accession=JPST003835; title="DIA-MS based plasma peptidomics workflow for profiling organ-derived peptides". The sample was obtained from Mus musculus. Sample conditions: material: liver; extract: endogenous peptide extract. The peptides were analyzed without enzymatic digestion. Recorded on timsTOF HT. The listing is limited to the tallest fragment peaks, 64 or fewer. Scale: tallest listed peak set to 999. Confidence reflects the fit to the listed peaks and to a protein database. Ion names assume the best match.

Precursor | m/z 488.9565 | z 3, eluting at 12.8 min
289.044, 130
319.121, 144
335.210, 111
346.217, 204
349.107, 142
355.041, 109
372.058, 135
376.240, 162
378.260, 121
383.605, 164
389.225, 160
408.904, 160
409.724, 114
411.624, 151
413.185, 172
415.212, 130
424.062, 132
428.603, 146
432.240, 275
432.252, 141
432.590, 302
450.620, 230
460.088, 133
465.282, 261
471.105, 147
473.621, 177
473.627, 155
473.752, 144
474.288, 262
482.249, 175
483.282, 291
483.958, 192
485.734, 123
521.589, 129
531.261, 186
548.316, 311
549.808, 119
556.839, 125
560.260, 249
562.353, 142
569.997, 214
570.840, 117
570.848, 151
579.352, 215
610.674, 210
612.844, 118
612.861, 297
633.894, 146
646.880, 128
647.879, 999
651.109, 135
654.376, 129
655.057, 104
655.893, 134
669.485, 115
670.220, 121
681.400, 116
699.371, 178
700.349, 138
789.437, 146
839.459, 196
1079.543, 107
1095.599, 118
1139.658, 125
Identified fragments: y10+++ at 432.25, precursor-NH3+++ at 483.28, y8++ at 548.32, b10++ at 562.35, b11-NH3++ at 646.88, y10++ at 647.88, y6 at 839.46, y8 at 1095.60
Putative IDs:
- AVAKKQIDRLWH: 0.85
Calculated mass: 1463.8361 Da
Error: +7.9 ppm
Share of listed intensity explained: 21%
Bonds covered: 4 of 11
Protein: Alanine--glyoxylate aminotransferase 2, mitochondrial (Agxt2, Q3UEG6)
Position in protein: 124-135